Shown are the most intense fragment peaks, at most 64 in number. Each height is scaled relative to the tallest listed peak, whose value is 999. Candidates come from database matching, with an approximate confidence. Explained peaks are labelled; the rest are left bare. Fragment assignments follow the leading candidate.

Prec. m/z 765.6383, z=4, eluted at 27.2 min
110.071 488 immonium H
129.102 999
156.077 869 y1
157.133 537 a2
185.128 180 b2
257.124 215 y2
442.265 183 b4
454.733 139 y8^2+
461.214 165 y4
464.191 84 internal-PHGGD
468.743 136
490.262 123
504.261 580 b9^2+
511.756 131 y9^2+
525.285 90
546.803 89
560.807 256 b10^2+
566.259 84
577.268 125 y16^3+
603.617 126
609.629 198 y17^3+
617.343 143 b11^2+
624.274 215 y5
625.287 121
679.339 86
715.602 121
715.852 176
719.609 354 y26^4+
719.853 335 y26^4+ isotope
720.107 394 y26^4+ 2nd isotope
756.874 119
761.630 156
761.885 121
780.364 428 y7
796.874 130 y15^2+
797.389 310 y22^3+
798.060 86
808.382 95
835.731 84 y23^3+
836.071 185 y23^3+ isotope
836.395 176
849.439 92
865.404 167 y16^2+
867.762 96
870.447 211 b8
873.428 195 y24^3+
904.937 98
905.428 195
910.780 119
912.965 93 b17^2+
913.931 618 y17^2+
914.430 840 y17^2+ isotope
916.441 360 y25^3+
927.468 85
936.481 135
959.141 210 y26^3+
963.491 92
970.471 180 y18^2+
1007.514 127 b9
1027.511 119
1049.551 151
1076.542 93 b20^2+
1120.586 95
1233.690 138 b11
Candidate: AIKELDEAHILPHGGDQVNNKGVYGFTH, probability 99%
Intensity explained: 70% | Taxon: Eubacterium maltosivorans | Stretches of unproven order: A1-I2, E7-A8, G14-Q17, V18-N19, G22-V23, G25-F26

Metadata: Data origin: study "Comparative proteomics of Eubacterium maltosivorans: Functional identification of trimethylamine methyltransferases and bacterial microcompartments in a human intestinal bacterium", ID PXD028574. Origin (species): Eubacterium maltosivorans. Sample details: material: cells; medium: basal medium with 2.5 g/L peptone and 2.5 g/L yeast extract; treatment: betaine; dose: 20 mM; time: late exponential phase. The peptides result from digestion with trypsin. Instrument = Orbitrap Exploris 480; fragmentation = HCD.